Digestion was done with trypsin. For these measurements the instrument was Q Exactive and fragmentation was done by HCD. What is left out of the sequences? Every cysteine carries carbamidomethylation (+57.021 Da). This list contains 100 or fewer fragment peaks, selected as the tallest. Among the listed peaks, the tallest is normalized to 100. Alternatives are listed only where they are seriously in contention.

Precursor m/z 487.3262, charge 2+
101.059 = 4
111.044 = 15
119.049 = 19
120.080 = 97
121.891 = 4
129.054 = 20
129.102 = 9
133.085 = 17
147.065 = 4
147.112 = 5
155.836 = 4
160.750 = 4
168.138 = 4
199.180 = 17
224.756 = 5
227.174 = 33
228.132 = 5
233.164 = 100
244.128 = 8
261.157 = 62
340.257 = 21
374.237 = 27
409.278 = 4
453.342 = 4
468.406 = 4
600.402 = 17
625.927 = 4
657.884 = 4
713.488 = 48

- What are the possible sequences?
  FILLLLNK [very strong]

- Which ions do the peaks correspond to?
  y1: 147.112
b2: 261.157
b3: 374.237
b5: 600.402
b6: 713.488
y1-H2O: 129.102
y2-NH3: 244.128
a2: 233.164
int IL-CO: 199.180
int IL: 227.174
int LN: 228.132
int ILL: 340.257
int ILLL: 453.342
imm F: 120.080

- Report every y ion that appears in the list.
  y1.

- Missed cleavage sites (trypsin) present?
  It has none.